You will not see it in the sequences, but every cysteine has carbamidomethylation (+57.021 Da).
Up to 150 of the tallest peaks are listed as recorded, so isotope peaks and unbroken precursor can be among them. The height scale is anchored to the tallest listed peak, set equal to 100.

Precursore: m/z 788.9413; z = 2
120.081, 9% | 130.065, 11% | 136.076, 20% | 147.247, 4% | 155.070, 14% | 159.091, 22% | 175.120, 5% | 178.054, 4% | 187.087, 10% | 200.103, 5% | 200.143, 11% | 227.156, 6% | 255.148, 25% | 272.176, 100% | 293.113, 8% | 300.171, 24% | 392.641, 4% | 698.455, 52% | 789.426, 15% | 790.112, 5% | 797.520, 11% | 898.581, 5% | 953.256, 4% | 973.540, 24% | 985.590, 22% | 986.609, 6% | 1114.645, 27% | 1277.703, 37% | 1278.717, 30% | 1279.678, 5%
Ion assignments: 175.120 y1 +R | 698.455 y6 | 797.520 y7 +V | 898.581 y8 +T | 985.590 y9 +S | 1114.645 y10 +E | 1277.703 y11 +Y | 300.171 b2 +WI | 272.176 a2 | 293.113 internal YE | 136.076 immonium Y | 159.091 immonium W | 1278.717 y11+i
Peptide matches:
1. WIYESTVPVLTLR - 99%
PTMs: none; Theoretical neutral mass: 1575.8661 Da; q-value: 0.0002

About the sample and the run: The peptides come from proteins digested with trypsin. Which instrument? Orbitrap Fusion. The software merged each recognised isotope cluster into one peak at charge 1.